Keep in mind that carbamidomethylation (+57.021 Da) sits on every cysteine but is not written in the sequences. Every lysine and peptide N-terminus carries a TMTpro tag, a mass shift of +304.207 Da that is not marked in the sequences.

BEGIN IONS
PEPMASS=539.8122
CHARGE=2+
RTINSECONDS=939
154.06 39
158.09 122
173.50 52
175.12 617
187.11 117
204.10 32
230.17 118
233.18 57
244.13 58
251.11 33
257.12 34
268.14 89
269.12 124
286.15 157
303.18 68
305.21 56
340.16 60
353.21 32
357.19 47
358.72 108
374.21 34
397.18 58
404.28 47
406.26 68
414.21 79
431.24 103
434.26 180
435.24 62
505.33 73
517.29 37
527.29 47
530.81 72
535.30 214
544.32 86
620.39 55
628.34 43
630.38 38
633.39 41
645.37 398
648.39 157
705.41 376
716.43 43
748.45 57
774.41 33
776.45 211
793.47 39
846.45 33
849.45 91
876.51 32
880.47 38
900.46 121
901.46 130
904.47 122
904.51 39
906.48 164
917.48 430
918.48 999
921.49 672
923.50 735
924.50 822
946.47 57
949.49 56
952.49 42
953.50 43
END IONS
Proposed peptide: ETLGAQR
Match probability: 99%
Runners-up: none
PTMs: only the fixed ones
Chemical formula: C39[13C]7H80N12[15N]2O15
Theoretical neutral mass: 1077.6103 Da
Intensity explained: 37%
Species: Rattus norvegicus
Neutral mass: 1077.610 Da
Fragment assignments:
  175.12 y1
  645.37 y6
  705.41 b4
  535.30 b2
  776.45 b5
  434.26 b1
  286.15 y2-NH3
  648.39 b3
  158.09 y1-NH3
  431.24 y4
  544.32 y5
  414.21 y4-NH3
  530.81 prec-H2O++
  303.18 y2
  406.26 a1
  748.45 a5
  305.21 whole tag
  620.39 a3
  357.19 y3-NH3
  527.29 y5-NH3
  628.34 y6-NH3
  904.51 b6
  630.38 b3-H2O
  517.29 b2-H2O
  257.12 int. GAQ
  374.21 y3
  876.51 a6

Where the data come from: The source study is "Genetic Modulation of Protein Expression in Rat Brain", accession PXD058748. Taxonomy: Rattus norvegicus. Sample details: material: whole brain. Digested with trypsin. The instrument in this experiment was Orbitrap Fusion; ions were fragmented by HCD.